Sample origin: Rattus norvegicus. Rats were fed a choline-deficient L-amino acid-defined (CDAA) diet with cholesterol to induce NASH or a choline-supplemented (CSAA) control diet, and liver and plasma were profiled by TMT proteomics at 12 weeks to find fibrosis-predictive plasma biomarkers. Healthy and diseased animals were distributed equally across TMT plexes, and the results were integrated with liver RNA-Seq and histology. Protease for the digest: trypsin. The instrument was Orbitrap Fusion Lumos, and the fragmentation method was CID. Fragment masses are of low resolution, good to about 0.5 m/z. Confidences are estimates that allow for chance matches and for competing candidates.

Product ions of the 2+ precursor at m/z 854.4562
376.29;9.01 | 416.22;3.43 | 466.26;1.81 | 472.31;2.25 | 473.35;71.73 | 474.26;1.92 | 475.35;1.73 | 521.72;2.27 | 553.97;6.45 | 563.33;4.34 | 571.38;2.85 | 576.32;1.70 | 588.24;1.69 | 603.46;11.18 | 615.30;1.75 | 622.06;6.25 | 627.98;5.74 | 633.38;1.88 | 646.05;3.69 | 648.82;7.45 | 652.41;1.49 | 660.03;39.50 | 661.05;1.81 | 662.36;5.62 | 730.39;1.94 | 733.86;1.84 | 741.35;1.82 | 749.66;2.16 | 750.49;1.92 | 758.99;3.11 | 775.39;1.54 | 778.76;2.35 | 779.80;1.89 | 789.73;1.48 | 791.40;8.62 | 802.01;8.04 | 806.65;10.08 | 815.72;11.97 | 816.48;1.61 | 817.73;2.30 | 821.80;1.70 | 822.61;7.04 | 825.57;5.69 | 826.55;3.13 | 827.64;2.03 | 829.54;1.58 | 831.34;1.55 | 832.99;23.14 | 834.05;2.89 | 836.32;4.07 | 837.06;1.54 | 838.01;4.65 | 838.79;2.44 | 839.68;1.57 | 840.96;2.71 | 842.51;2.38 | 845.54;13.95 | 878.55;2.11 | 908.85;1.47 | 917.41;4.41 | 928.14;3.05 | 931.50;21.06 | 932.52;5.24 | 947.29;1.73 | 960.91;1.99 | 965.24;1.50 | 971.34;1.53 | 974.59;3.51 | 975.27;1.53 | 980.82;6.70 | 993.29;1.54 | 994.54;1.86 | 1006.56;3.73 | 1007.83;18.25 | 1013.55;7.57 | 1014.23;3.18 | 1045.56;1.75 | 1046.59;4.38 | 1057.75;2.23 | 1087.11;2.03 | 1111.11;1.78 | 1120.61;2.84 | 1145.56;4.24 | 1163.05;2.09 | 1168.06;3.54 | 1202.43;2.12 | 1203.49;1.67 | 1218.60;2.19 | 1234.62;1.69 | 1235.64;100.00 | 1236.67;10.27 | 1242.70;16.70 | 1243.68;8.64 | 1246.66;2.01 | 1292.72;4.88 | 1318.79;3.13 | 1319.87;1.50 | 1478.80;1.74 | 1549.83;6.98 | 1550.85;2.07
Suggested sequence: (+229.16)-WFVESQNDPK(+229.16)
Confidence in the match: secure
Modifications: a TMT 6/10/11-plex tag on the N-terminus and a TMT 6/10/11-plex tag on K10
Precursor mass error: -3.2 ppm
Share of listed intensity explained: 42%
Peptide ends: one end was not made by the enzyme
Order taken from the database: none
Explained peaks: 376.29: y1; 473.35: y2; 917.41: y6; 1046.59: y7; 1145.56: y8; 1292.72: y9; 416.22: b1; 563.33: b2; 662.36: b3; 791.40: b4; 878.55: b5; 1006.56: b6; 1120.61: b7; 1235.64: b8; 571.38: y3-NH3; 1218.60: b8-NH3; 845.54: precursor-H2O++; 474.26: y2 isotope; 1236.67: b8 isotope